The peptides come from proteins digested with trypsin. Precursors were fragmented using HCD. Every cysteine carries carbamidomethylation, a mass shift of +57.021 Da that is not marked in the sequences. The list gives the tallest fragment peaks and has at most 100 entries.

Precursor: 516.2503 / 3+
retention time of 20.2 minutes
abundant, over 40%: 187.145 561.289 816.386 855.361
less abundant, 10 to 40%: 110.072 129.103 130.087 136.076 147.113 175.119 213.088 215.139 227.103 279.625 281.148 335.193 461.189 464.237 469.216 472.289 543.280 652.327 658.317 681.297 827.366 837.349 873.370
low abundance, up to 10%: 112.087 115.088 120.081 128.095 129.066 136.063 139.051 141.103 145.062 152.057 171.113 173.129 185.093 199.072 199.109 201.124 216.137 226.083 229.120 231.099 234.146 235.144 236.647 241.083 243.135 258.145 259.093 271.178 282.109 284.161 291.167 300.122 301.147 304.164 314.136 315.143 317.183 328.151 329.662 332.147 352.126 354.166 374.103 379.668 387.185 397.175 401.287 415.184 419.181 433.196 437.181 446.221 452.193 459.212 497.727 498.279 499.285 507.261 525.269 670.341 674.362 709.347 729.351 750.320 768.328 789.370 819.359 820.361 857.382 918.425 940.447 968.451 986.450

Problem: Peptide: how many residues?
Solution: Peptide length = 14 residues.

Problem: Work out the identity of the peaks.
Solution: imm. R-NH3 (112.087); y1-H2O (129.103); y1-NH3 (130.087); y1 (147.113); y2-H2O (216.137); b2-H2O (226.083); y2 (234.146); y5^2 (281.148); int PDS-H2O (282.109); int PDS (300.122); y3-H2O (317.183); int PET (328.151); y3 (335.193); int PETS (415.184); y4-H2O (446.221); y4 (464.237); b4-H2O (469.216); y5-H2O (543.280); y5 (561.289); y12^2 (652.327); y6 (674.362); b6-H2O (681.297); y13^2 (709.347); b7-H2O (768.328); b8-H2O (855.361); b8 (873.370); b9-H2O (968.451); b9 (986.450)

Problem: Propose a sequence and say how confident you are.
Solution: ENSRPDSSLPETSK [confident, 99%]

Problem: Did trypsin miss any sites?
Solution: Zero missed sites.